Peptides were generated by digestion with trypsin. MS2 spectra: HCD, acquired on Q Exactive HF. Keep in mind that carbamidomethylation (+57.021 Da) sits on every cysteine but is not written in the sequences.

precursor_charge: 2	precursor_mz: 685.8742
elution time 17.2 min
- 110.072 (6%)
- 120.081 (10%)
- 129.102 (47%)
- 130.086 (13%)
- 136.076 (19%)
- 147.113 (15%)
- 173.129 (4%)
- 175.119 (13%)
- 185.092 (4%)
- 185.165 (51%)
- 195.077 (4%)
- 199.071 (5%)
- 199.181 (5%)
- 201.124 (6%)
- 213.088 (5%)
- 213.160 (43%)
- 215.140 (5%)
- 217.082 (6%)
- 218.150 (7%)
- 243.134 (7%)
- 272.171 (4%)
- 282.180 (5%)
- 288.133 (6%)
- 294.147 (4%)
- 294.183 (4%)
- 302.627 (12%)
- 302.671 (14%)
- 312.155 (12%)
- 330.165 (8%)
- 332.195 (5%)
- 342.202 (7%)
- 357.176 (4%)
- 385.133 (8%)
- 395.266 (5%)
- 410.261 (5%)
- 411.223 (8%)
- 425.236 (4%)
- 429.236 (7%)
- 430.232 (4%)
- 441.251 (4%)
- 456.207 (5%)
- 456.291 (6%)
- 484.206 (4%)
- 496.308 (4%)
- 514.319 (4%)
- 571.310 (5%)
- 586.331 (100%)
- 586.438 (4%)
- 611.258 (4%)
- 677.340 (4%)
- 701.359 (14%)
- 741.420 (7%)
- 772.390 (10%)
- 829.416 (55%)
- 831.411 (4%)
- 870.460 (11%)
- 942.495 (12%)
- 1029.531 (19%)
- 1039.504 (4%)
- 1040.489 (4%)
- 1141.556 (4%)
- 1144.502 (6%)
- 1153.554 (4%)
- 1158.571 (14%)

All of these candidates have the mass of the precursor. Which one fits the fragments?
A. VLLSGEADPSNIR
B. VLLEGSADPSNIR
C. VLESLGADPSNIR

VLESLGADPSNIR, candidate C. b and y ions matched to peaks: 6 for A, 6 for B and 11 for C.

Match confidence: 99%
Fragment assignments: 173.129 internal-SL-CO, 175.119 y1, 185.092 internal-PS, 185.165 a2, 199.071 internal-ES-H2O, 201.124 internal-SL, 213.088 internal-DP, 213.160 b2, 215.140 internal-LE-CO, 217.082 internal-ES, 243.134 internal-LE, 312.155 internal-LES-H2O, 330.165 internal-LES, 342.202 b3, 357.176 internal-LGAD, 411.223 b4-H2O, 429.236 b4, 586.331 y5, 701.359 y6, 772.390 y7, 829.416 y8, 942.495 y9, 1029.531 y10, 1141.556 y11-NH3, 1158.571 y11